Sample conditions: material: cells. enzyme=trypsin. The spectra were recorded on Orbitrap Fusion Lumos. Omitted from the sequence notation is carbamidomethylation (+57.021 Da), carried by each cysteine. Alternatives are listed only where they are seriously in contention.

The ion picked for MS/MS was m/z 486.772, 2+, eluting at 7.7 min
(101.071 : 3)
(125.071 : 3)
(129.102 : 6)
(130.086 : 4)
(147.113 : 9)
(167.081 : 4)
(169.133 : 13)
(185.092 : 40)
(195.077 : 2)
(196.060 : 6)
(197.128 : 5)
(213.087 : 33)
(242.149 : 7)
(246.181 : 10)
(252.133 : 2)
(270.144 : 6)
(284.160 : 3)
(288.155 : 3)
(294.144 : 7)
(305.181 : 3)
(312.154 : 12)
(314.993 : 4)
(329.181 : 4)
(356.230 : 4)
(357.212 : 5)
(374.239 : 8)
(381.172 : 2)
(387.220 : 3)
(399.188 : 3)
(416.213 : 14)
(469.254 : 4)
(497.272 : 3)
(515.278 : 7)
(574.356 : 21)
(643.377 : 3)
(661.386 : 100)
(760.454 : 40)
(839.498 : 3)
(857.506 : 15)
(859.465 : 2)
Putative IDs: {"DPVSSLQVK": "confident"}
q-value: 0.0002
Stretches of unproven order: S5-L6
Peak labels: 661.386: y6, 185.092: a2, 760.454: y7, 213.087: b2, 574.356: y5, 857.506: y8, 416.213: int. SSLQ, 169.133: int. PV-CO, 312.154: b3, 246.181: y2, 147.113: y1, 374.239: y3, 242.149: int. LQ, 294.144: b3-H2O, 129.102: y1-H2O, 270.144: int. SSL-H2O, 357.212: y3-NH3, 197.128: int. PV, 356.230: y3-H2O, 130.086: y1-NH3, 329.181: int. SLQ, 284.160: a3, 399.188: b4, 839.498: y8-H2O, 101.071: imm Q, 288.155: int. SSL, 643.377: y6-H2O, 387.220: int. VSSL, 381.172: b4-H2O, 195.077: b2-H2O